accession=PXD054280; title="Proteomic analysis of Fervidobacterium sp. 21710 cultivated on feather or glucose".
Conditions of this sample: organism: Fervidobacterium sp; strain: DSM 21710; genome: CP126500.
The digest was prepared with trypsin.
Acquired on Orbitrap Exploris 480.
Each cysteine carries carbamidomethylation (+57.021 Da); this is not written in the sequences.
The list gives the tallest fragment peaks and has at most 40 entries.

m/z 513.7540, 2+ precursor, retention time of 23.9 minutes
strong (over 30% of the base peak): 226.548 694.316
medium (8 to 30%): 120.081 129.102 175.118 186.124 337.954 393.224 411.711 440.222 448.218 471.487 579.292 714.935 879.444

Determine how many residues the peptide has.
The peptide is 9 residues long.

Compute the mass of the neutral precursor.
The calculation (m/z − 1.00728) × 2 returns 1025.493 Da.

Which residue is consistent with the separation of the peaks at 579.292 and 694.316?
With a residue mass of 115.027, aspartate (D) matches the gap of 115.024.

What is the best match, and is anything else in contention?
{"FGKDADAFR": 0.99}

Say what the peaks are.
175.118 is y1, 393.224 is y3, 579.292 is y5, 694.316 is y6, 411.711 is y7++, 879.444 is y8, 440.222 is y8++, 448.218 is b4, 186.124 is int(GK), 120.081 is Imm-F